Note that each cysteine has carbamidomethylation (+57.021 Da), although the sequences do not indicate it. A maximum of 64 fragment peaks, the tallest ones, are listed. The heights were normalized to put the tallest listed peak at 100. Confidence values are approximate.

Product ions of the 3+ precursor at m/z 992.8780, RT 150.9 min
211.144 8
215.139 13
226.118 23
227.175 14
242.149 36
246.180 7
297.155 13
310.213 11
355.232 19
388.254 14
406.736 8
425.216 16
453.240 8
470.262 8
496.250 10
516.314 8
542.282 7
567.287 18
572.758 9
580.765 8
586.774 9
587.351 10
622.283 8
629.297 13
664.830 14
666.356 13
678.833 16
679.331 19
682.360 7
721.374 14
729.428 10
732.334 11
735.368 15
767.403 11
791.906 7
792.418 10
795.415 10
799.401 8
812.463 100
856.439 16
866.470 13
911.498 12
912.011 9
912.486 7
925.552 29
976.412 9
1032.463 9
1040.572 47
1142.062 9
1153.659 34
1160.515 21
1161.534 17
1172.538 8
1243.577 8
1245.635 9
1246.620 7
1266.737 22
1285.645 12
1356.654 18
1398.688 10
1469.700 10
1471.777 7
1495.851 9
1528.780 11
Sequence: IAN[Deamidated]GDM[Oxidation]LGKDQPVILQLLDLPQAQAAVK
Confidence: probable
Also possible: none
Mods: deamidation on N3 and oxidation on M6; Elemental formula: C131H222N34O42S; Monoisotopic mass: 2975.6002 Da; Error: +4.0 ppm; Share of listed intensity explained: 65%; Backbone bonds with an ion: 16 of 27; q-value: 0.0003; Source protein: Malate dehydrogenase (mdh, Q1LKG0); Precursor neutral mass: 2975.612 Da
Peak labels: 246.180 y2 +VK | 388.254 y4 +AA | 516.314 y5 +Q | 587.351 y6 +A | 812.463 y8 +PQ | 406.736 y8²⁺ | 925.552 y9 +L | 1040.572 y10 +D | 1153.659 y11 +L | 1266.737 y12 +L | 732.334 b7 | 1032.463 b10 +GKD | 1160.515 b11 +Q | 580.765 b11²⁺ | 629.297 b12²⁺ +P | 1356.654 b13 +V | 678.833 b13²⁺ | 735.368 b14²⁺ +I | 791.906 b15²⁺ +L | 912.486 b17²⁺ +QL | 211.144 int(LP) | 226.118 int(QP) | 227.175 int(IL) | 242.149 int(LQ) | 297.155 int(PQA) | 310.213 int(PVI) | 355.232 int(ILQ) | 425.216 int(PQAQ) | 470.262 int(QLLD) | 496.250 int(PQAQA) | 567.287 int(PQAQAA) | 679.331 b13²⁺ 13C

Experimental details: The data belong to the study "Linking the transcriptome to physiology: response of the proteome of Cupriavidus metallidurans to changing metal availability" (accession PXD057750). The material is from Cupriavidus metallidurans CH34. The digesting enzyme was trypsin. Which instrument and fragmentation? Orbitrap Exploris 480 and HCD.